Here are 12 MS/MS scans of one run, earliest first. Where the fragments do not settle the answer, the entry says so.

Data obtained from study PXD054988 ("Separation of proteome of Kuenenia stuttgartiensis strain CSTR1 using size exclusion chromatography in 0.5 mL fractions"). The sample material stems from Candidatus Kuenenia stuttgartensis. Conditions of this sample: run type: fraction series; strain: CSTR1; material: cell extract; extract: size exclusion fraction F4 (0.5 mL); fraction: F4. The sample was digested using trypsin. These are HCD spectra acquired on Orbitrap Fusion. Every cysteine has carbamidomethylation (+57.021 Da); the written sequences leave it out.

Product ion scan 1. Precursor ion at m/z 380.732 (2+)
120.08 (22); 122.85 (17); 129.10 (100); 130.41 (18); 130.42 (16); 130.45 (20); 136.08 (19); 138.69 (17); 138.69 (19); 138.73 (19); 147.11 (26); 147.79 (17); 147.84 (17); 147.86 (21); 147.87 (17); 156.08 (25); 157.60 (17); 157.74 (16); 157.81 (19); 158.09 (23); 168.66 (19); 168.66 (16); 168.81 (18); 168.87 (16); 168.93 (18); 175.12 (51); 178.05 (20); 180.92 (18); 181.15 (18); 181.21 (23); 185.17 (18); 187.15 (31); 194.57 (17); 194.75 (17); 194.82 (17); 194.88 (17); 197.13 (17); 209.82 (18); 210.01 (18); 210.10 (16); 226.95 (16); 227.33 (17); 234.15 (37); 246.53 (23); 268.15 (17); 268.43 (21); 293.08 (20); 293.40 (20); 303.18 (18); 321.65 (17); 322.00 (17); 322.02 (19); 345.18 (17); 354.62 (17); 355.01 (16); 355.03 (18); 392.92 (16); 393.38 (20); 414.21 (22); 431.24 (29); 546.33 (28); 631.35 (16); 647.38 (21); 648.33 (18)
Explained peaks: -
Peptide candidates: none found

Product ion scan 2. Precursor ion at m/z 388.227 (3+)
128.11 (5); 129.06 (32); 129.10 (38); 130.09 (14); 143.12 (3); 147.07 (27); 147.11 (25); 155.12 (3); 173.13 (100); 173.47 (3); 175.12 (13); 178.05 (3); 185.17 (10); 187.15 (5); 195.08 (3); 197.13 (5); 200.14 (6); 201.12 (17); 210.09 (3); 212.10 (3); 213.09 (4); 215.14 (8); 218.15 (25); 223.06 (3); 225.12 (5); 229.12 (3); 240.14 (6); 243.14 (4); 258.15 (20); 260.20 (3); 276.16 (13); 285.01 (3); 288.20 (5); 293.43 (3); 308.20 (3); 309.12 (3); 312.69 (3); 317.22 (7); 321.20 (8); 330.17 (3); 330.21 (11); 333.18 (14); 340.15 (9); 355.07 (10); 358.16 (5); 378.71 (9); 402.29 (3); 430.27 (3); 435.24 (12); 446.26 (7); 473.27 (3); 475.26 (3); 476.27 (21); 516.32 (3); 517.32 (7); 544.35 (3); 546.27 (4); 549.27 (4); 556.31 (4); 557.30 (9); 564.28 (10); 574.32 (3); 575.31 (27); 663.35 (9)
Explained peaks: y1-H2O at 129.10, y1-NH3 at 130.09, y1 at 147.11, y2-H2O at 258.15, y2 at 276.16, b4 at 473.27, y4 at 476.27, b5-H2O at 556.31, b5-NH3 at 557.30, b5 at 574.32
Peptide candidates:
  TKKDTISIEK	90%
Modified residues: none

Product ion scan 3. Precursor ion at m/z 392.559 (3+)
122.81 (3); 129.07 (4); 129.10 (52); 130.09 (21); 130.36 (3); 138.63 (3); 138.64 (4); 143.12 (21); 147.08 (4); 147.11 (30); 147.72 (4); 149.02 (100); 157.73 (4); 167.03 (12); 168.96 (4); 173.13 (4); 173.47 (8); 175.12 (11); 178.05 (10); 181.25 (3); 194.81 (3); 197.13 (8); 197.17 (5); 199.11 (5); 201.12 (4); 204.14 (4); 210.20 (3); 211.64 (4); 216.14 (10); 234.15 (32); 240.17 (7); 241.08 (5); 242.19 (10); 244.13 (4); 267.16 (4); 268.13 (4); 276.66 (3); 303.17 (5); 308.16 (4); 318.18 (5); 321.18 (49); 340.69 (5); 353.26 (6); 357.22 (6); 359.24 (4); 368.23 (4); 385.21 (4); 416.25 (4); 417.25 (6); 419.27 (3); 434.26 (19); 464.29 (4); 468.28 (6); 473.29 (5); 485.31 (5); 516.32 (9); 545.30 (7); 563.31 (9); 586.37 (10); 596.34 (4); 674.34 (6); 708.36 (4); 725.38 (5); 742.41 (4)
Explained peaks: b2++ at 129.10, y1-NH3 at 130.09, y1 at 147.11, internal LS-CO at 173.13, internal LS at 201.12, y2-H2O at 216.14, y2 at 234.15, b2-NH3 at 240.17, internal KI at 242.19, y3-H2O at 303.17, y3 at 321.18, b3-NH3 at 353.26, internal KID at 357.22, y4-H2O at 416.25, y4 at 434.26, b4-NH3 at 468.28, b4 at 485.31, y5-H2O at 545.30, y5 at 563.31, b5-NH3 at 596.34, y6-NH3 at 674.34, b6-NH3 at 725.38, b6 at 742.41
Peptide candidates:
  KKIDQELSSK	99%
Modified residues: none; Protein: ATP synthase subunit alpha (atpA, Q1Q3H2); Protein positions: 479-488

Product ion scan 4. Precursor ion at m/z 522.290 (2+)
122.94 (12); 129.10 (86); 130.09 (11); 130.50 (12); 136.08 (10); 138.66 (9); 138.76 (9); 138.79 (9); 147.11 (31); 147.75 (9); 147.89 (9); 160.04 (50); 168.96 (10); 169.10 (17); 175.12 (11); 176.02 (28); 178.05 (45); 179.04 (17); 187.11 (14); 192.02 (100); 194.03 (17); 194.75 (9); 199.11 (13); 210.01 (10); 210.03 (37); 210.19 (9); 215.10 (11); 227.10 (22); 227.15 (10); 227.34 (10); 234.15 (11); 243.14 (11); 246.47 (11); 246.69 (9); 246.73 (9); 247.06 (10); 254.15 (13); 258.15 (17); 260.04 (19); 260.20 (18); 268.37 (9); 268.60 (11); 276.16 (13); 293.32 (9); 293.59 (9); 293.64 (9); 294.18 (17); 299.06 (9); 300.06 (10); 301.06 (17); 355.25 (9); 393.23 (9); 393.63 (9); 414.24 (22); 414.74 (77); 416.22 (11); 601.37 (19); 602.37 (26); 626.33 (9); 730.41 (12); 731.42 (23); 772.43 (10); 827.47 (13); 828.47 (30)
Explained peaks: -
Peptide candidates: no reliable match

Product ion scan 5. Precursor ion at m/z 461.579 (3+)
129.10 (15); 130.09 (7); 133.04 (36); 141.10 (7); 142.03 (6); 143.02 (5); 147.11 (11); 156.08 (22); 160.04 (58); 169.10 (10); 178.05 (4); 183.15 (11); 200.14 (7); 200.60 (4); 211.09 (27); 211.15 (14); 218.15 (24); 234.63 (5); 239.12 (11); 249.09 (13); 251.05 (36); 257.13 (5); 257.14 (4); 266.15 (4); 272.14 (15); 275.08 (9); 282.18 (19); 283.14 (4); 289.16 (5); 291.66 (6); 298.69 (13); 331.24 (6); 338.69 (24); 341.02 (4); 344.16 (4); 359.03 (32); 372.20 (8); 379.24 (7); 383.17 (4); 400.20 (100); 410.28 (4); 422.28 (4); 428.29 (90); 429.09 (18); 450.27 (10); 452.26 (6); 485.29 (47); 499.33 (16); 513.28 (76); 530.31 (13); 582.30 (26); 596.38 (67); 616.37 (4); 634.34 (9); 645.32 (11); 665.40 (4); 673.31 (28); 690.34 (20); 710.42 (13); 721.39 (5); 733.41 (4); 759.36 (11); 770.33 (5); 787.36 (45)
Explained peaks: y1-H2O at 129.10, y1-NH3 at 130.09, Imm-C(cam) at 133.04, internal PA-CO at 141.10, y1 at 147.11, internal PA at 169.10, internal PL-CO at 183.15, y2-H2O at 200.14, b3++ at 200.60, internal PL at 211.15, y2 at 218.15, b4++ at 257.14, internal PAP at 266.15, b2 at 272.14, internal CN at 275.08, internal APL at 282.18, internal NPA at 283.14, y6++ at 298.69, y3 at 331.24, a3 at 372.20, internal PAPL at 379.24, b3-NH3 at 383.17, b3 at 400.20, y4-H2O at 410.28, y4 at 428.29, internal PAPLA at 450.27, a4 at 485.29, y5 at 499.33, b4 at 513.28, y6 at 596.38, a5 at 645.32, b5 at 673.31, y7 at 710.42, a6 at 759.36, b6-NH3 at 770.33, b6 at 787.36
Peptide candidates:
  RDQLCNPAPLAK	99%
Modified residues: only the fixed ones; Protein: Uncharacterized protein (KsCSTR_32730, Q1Q4L1); Protein positions: 66-77

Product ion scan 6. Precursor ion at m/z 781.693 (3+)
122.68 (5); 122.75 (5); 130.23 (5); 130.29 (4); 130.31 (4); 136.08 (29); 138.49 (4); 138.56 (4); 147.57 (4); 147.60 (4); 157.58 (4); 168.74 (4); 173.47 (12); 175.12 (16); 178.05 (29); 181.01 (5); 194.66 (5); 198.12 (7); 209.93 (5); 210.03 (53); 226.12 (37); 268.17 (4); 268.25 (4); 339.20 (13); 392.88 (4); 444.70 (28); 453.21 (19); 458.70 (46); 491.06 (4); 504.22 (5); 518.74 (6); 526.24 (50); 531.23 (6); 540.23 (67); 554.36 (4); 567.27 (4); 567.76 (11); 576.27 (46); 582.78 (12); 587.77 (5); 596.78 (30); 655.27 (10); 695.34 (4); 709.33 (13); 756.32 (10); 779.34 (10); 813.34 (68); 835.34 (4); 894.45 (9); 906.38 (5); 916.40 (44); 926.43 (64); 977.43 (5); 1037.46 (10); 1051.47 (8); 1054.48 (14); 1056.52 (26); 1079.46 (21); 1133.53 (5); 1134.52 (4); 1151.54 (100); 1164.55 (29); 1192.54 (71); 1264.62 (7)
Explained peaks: -
Peptide candidates: not identified

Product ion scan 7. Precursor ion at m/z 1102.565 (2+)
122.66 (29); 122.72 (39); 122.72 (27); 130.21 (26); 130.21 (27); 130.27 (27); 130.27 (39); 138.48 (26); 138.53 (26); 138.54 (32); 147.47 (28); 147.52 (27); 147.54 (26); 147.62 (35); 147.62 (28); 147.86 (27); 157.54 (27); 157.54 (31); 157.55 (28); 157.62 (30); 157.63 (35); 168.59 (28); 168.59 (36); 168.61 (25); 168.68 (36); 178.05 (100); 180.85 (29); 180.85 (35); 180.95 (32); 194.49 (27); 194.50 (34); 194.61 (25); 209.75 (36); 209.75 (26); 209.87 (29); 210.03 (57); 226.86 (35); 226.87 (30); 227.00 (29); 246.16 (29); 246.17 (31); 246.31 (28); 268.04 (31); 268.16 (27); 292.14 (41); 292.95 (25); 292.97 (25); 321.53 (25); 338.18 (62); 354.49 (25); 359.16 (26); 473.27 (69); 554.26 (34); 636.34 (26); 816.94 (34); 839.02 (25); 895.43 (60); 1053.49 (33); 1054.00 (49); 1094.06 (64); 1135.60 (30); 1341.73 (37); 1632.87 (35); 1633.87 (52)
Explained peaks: b3 at 359.16, y5 at 473.27, b5-H2O at 554.26, y6 at 636.34, y14++ at 816.94, precursor-NH3++ at 1094.06, y10 at 1135.60, y14 at 1632.87, y14 isotope at 1633.87
Peptide candidates:
  QTEVNPWTIIEEKYPAGTK	90%
Modified residues: none

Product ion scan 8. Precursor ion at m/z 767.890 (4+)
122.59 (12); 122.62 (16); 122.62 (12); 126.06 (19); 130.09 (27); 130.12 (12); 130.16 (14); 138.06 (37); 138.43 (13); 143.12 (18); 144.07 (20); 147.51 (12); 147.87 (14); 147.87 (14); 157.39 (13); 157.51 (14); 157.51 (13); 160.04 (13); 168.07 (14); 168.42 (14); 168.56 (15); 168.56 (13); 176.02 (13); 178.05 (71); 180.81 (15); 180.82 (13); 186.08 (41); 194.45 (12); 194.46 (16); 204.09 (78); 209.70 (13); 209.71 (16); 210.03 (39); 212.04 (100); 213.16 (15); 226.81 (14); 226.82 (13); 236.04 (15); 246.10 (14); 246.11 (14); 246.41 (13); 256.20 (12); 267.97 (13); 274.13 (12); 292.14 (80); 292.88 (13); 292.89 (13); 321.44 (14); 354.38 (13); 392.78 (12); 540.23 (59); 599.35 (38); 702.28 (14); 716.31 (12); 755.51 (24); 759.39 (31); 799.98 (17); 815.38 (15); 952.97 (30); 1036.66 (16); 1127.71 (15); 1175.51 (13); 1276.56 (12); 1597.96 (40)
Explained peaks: -
Peptide candidates: no confident match

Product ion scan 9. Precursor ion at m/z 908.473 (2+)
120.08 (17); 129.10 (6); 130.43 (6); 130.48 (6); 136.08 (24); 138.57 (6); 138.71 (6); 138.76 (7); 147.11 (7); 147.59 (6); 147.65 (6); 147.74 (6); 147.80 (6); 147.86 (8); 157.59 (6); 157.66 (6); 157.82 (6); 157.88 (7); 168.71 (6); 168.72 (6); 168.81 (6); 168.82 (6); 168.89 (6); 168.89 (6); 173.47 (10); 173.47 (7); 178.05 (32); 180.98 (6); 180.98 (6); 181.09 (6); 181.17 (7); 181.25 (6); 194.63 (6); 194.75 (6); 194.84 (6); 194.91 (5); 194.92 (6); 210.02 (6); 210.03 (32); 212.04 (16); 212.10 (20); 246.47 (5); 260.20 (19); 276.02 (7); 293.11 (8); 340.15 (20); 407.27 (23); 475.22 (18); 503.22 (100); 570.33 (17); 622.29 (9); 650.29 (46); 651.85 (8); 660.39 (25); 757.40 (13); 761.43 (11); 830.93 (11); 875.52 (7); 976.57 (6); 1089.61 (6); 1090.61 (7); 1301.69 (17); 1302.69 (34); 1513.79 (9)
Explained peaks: Imm-F at 120.08, a2 at 129.10, y6 at 660.39, y7 at 761.43, y10 at 1089.61, y10 isotope at 1090.61, y12 at 1301.69
Peptide candidates:
  GVFPNPDNTLTPGLFAR	75%

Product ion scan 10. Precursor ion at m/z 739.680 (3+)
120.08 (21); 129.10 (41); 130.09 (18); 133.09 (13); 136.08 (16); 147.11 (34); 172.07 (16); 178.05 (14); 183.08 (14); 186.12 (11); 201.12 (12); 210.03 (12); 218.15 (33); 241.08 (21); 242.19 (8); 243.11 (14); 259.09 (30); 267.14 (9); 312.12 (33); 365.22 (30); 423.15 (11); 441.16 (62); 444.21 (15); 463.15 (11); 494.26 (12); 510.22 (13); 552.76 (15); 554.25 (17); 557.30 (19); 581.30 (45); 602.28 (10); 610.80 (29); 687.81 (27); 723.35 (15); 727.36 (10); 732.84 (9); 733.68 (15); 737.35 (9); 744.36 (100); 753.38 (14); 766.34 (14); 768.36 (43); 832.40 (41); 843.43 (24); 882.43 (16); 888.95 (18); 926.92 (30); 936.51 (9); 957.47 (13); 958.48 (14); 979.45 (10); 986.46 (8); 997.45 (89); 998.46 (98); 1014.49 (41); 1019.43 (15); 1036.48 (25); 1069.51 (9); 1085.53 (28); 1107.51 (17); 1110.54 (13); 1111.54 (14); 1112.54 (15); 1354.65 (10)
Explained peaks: -
Peptide candidates: no peptide assigned

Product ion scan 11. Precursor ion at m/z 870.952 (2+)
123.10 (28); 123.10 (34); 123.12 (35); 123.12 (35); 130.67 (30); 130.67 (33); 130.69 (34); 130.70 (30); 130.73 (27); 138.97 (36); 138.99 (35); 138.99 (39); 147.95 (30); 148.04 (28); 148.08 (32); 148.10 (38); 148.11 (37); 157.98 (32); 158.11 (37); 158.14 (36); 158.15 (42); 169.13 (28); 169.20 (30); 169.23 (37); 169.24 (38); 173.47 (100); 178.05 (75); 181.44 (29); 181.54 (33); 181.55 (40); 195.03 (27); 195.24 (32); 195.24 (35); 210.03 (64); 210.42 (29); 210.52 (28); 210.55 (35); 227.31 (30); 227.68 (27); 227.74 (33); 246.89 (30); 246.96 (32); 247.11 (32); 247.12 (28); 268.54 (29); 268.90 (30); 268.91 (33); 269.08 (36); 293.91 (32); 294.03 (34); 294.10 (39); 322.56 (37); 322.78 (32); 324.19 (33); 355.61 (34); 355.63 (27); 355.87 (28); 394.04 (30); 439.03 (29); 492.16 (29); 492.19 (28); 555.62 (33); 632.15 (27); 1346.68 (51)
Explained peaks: -
Peptide candidates: no confident match

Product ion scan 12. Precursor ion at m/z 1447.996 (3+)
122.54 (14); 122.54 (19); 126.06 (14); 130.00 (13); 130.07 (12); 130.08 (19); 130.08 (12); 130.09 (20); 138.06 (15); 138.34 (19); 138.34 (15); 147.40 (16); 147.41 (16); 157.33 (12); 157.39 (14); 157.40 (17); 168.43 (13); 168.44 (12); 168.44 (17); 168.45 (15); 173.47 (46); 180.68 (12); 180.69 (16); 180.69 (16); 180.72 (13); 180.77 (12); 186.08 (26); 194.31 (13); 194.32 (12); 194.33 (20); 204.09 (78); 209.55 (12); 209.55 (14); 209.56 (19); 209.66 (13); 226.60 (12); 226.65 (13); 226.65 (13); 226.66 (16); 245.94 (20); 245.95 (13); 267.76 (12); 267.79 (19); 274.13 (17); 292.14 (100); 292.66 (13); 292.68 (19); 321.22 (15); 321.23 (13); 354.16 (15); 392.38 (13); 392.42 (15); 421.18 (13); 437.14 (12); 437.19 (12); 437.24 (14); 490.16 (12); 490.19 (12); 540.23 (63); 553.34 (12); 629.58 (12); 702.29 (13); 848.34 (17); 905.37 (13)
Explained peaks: -
Peptide candidates: none found